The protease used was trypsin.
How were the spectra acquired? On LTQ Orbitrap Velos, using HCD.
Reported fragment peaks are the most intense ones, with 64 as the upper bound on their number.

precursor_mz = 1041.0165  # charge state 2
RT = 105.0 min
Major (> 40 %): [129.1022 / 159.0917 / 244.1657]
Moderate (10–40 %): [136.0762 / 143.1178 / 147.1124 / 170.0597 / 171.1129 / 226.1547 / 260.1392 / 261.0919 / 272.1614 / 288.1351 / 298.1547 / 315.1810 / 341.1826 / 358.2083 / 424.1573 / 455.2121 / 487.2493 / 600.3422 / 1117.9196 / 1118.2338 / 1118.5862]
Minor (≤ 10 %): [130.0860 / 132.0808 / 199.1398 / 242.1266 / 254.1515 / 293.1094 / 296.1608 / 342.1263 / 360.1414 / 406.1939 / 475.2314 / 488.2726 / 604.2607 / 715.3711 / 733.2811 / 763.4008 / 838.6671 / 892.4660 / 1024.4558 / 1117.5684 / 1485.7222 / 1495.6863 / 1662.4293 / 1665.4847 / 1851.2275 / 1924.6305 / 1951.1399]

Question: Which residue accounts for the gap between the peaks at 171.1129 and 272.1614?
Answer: The spacing comes out at 101.0485. That corresponds to threonine (T), residue mass 101.0477.

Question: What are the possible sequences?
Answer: GITWKEETLMEYLENPK (confident)

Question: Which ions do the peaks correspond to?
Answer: 129.10 [y1-18]; 130.09 [y1-17]; 136.08 [immonium Y]; 143.12 [a2]; 147.11 [y1]; 159.09 [immonium W]; 171.11 [b2]; 226.15 [y2-18]; 244.17 [y2]; 254.15 [b3-18]; 260.14 [int. TW-28]; 261.09 [int. ME]; 272.16 [b3]; 288.14 [int. TW]; 315.18 [int. WK]; 341.18 [y3-17]; 358.21 [y3]; 360.14 [int. EET]; 406.19 [int. EYL]; 487.25 [y4]; 600.34 [y5]; 715.37 [b6]; 763.40 [y6]; 1495.69 [y12]